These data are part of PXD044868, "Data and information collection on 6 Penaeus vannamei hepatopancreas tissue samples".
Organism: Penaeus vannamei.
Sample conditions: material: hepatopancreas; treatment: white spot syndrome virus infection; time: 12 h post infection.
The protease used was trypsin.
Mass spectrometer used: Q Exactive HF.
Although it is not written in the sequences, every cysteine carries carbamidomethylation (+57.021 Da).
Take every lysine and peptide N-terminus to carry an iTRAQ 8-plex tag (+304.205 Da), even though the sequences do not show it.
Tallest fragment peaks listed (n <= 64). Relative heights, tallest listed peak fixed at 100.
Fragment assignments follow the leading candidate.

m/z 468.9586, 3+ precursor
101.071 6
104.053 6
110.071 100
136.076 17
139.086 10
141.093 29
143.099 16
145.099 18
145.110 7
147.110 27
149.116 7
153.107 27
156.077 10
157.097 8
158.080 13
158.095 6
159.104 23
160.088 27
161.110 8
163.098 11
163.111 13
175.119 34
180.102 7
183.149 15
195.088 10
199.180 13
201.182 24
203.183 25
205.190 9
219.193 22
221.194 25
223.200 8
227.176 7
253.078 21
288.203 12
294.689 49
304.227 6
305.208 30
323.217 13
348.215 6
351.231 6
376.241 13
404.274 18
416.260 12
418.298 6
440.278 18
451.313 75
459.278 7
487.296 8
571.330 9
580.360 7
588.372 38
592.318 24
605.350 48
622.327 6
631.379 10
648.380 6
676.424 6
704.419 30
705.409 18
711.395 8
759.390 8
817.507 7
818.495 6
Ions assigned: 110.07 (Imm-H), 451.31 (y1+), 294.69 (y2++), 605.35 (b3+), 588.37 (y2+), 704.42 (b4+), 305.21 (cleaved tag), 404.27 (b1+), 817.51 (b5+), 676.42 (a4+), 351.23 (y3++)
Assignment: VSNVIHK (very likely, 90%)
Theoretical neutral mass: 1403.8710 Da | Precursor mass error: -12.1 ppm | Matched intensity: 36% | Termini: one end was not made by the enzyme